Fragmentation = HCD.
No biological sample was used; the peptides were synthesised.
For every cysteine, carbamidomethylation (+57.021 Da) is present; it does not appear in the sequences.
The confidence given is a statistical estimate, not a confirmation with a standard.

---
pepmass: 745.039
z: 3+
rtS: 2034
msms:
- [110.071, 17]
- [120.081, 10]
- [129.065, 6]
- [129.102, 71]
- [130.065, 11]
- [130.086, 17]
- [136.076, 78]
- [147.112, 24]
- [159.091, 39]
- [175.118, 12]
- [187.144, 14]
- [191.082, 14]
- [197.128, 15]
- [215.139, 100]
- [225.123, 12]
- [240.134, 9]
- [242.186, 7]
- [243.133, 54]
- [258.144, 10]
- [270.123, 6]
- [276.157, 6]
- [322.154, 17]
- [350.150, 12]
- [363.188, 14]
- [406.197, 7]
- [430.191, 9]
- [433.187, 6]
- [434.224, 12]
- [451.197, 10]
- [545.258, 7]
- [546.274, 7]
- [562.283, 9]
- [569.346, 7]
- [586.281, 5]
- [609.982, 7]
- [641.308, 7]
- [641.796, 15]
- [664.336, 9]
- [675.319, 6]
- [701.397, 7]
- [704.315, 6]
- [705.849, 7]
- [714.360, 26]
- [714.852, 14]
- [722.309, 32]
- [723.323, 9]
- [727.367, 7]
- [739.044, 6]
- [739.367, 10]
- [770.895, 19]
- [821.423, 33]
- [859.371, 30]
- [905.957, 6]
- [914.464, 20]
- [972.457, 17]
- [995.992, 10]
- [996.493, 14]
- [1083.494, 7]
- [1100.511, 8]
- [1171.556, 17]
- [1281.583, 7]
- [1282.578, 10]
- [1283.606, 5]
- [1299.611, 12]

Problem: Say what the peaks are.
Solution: 110.071 imm. H; 129.102 y1-H2O+; 130.086 y1-NH3+; 136.076 imm. Y; 147.112 y1+; 159.091 imm. W; 215.139 a2+; 225.123 b2-H2O+; 242.186 int LK; 243.133 b2+; 258.144 y2-H2O+; 276.157 y2+; 322.154 int YW-CO; 350.150 int YW; 363.188 y3+; 406.197 b3+; 430.191 y7++; 433.187 int YWT-H2O; 434.224 y4+; 451.197 int YWT; 545.258 y5-NH3+; 562.283 y5+; 586.281 y10++; 641.308 y11-H2O++; 641.796 y11-NH3++; 664.336 y16+++; 675.319 b5-H2O+; 705.849 y12-NH3++; 714.360 y12++; 722.309 y6+; 739.044 precursor-H2O+++; 739.367 precursor-NH3+++; 770.895 y13++; 821.423 y14++; 859.371 y7+; 905.957 y15-NH3++; 914.464 y15++; 972.457 y8+; 995.992 y16++; 996.493 y16++ isotope; 1083.494 y9-NH3+; 1100.511 y9+; 1171.556 y10+; 1281.583 y11-H2O+; 1282.578 y11-NH3+; 1299.611 y11+

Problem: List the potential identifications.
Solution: ELYWTLKQAQLHCQASEK, confident, 99%